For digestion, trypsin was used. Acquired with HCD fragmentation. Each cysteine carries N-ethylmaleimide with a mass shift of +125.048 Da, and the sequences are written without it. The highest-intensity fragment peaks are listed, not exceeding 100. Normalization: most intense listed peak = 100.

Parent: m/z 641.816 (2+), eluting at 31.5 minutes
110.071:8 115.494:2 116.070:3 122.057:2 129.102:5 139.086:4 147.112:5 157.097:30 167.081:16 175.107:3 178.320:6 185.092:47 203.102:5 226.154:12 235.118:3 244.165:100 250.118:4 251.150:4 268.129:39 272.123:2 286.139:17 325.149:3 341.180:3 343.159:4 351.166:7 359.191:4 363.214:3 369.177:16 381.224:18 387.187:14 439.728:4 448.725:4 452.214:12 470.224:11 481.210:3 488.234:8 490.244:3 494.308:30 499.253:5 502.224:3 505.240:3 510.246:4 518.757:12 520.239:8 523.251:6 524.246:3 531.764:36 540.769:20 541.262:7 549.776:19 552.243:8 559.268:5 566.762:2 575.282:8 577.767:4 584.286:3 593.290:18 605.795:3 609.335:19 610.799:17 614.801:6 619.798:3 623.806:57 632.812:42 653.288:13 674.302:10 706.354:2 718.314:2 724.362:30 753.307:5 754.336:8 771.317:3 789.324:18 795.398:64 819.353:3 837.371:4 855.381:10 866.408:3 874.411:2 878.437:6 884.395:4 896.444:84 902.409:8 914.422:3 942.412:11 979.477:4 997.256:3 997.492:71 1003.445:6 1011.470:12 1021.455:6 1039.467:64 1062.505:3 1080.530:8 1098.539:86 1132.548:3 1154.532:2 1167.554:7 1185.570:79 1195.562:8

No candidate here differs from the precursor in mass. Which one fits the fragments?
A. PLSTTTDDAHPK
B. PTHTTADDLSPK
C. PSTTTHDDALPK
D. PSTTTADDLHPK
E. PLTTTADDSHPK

PSTTTADDLHPK, listed as D. For the b and y ions, the match counts are 9 for A, 6 for B, 17 for C, 25 for D and 8 for E.

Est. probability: 0.99
Peak identities:
110.071,imm. H
129.102,y1-H2O
147.112,y1
157.097,a2
167.081,b2-H2O
175.107,int TT-CO
185.092,b2
203.102,int TT
226.154,y2-H2O
235.118,int HP
244.165,y2
251.150,int LH
268.129,b3-H2O
286.139,b3
359.191,a4
363.214,y3-H2O
369.177,b4-H2O
381.224,y3
387.187,b4
448.725,y8++
470.224,b5-H2O
488.234,b5
490.244,y9-H2O++
494.308,y4
499.253,y9++
520.239,b10++
540.769,y10-H2O++
541.262,b6-H2O
549.776,y10++
559.268,b6
584.286,y11-H2O++
593.290,y11++
609.335,y5
632.812,prec-H2O++
674.302,b7
706.354,y6-H2O
724.362,y6
771.317,b8-H2O
789.324,b8
795.398,y7
874.411,a9
878.437,y8-H2O
884.395,b9-H2O
896.444,y8
902.409,b9
979.477,y9-H2O
997.492,y9
1011.470,a10
1021.455,b10-H2O
1039.467,b10
1080.530,y10-H2O
1098.539,y10
1167.554,y11-H2O
1185.570,y11